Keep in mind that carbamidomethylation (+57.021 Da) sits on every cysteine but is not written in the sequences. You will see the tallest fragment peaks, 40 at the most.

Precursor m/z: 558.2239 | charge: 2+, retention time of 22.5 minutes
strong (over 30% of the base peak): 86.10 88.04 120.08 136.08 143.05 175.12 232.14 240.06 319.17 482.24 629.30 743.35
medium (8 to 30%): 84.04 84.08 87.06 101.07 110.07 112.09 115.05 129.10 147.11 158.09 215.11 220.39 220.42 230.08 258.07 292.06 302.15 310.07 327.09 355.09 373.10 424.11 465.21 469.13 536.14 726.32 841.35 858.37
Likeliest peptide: (+27.99)-NDDNFYSGR
Certainty: highly likely
Alternatives: n/a
Mods: formylation on the N-terminus; Formula: C46H62N14O19; Matched intensity: 77%; Source protein: Serine/threonine protein kinase VPS15, putative (PF3D7_0823000, Q8IB64); Protein's organism: Plasmodium falciparum; Observed mass: 1114.433 Da
Fragment matches:
imm. N: 87.06
imm. D: 88.04
imm. R-NH3: 112.09
a1: 115.05
imm. F: 120.08
imm. Y: 136.08
b1: 143.05
y1-NH3: 158.09
y1: 175.12
y2-NH3: 215.11
a2: 230.08
y2: 232.14
b2-H2O: 240.06
b2: 258.07
y3-NH3: 302.15
y3: 319.17
b3-H2O: 355.09
b3: 373.10
y4-NH3: 465.21
b4-H2O: 469.13
y4: 482.24
y5: 629.30
y6-NH3: 726.32
y6: 743.35
y7-NH3: 841.35
y7: 858.37

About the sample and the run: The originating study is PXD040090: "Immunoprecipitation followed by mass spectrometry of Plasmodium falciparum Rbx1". In terms of species, the sample is from Plasmodium falciparum 3D7. Proteolysis was carried out with trypsin. Mass spectrometer Q Exactive HF, fragmentation HCD.